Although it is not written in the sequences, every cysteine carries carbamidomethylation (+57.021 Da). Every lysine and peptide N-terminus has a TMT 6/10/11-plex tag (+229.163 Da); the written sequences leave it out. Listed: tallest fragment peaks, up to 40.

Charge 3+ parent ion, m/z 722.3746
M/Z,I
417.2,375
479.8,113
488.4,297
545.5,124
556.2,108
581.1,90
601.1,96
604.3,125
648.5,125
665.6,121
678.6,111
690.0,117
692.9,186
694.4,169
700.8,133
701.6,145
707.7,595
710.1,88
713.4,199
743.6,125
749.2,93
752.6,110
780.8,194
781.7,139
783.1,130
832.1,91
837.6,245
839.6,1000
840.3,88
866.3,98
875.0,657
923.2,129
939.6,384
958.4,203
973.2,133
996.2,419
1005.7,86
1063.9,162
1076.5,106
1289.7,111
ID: LTDLASQMAEM[+15.9949]QLAELR (confidence 0.90)
Elemental formula: C88[13C]4H158N23[15N]O31S2
Monoisotopic mass: 2164.1071 Da
Precursor mass error: -2.4 ppm
Cleavages seen: 10 of 16
Protein match: SPATS2-like protein (SPATS2L, Q9NUQ6)
Measured neutral mass: 2164.102 Da
Residues the ladder does not order: L1-A5, S6-Q7, M11-Q12
Peak identities: y3 at 417.2 | y4 at 488.4 | y8 at 1005.7 | y9 at 1076.5 | y10^2 at 604.3 | b5 at 743.6 | b7 at 958.4 | b8^2 at 545.5 | b9^2 at 581.1 | b10 at 1289.7 | b12^2 at 783.1 | b13^2 at 839.6 | b14^2 at 875.0 | b15^2 at 939.6 | b16^2 at 996.2 | b11-H2O^2 at 710.1 | b14-H2O^2 at 866.3

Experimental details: The sample originates from Homo sapiens. Digestion: trypsin. Acquired on Orbitrap Fusion Lumos with CID. Fragment m/z values are accurate only to about 0.5.